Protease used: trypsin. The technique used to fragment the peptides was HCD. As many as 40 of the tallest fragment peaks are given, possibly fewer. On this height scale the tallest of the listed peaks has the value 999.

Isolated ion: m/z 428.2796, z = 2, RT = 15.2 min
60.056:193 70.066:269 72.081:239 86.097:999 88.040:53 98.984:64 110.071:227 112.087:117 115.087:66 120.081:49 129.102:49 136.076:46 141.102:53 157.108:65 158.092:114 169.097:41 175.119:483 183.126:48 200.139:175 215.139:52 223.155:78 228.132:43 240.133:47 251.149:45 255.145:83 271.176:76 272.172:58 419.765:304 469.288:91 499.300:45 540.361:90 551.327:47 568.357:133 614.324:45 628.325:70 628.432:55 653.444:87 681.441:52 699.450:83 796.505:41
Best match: RAALGVLR
Estimated probability: 98%
Elemental formula: C37H70N14O9
Cleavages seen: 4 of 7
Residues the ladder does not order: A2-G5
Fragment matches: immonium V = 72.081; immonium L/I = 86.097; immonium R-NH3 = 112.087; y1-H2O = 157.108; y1-NH3 = 158.092; y1 = 175.119; y2-NH3 = 271.176; precursor-NH3^2 = 419.765; b5 = 469.288; a6 = 540.361; b6-NH3 = 551.327; b6 = 568.357; a7 = 653.444; b7 = 681.441; y7 = 699.450